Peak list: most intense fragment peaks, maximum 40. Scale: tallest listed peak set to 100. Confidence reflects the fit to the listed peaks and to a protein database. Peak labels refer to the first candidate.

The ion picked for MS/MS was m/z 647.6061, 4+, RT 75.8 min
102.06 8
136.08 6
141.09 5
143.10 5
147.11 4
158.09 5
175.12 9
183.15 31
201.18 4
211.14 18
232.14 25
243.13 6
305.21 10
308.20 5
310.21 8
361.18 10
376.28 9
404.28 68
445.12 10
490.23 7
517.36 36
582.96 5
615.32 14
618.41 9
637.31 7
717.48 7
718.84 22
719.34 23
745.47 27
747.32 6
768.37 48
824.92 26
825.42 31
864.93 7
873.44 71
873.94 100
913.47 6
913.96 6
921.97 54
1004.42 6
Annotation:
175.12,y1
232.14,y2
361.18,y3
490.23,y4
747.32,y6
1004.42,y8
637.31,y10 2+
718.84,y11 2+
768.37,y12 2+
824.92,y13 2+
873.44,y14 2+
921.97,y15 2+
404.28,b1
517.36,b2
745.47,b4
158.09,y1-NH3
864.93,y14-NH3 2+
913.47,y15-NH3 2+
376.28,a1
618.41,a3
717.48,a4
183.15,int(PI-CO)
211.14,int(PI)
243.13,int(LE)
308.20,int(PPI)
310.21,int(PIV)
102.06,imm E
136.08,imm Y
305.21,intact tag
719.34,y11 2+ M+1
825.42,y13 2+ M+1
873.94,y14 2+ M+1
913.96,y15-NH3 2+ M+1
Interpretation: (+304.21)-VLEVPPIVYLRQEQEEEGR
Certainty: 99%
Alternative assignments: none
Molecular formula: C108[13C]7H187N30[15N]O36; Mass error: -0.3 ppm; Bonds covered: 14 of 18; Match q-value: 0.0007; Protein: Cytosolic acyl coenzyme A thioester hydrolase (Acot7, Q64559); Protein positions: 174-192; Observed mass: 2586.395 Da; Residues the ladder does not order: E3-V4, L10-R11, Q12-E13, Q14-E15

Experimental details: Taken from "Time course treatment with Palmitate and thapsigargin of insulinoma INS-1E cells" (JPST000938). Biological source: Rattus rattus. Experimental condition: material: INS-1E insulinoma cells; strain: INS-1E. Proteins were digested with trypsin. The spectra come from LTQ Orbitrap Velos, and fragmentation was by HCD.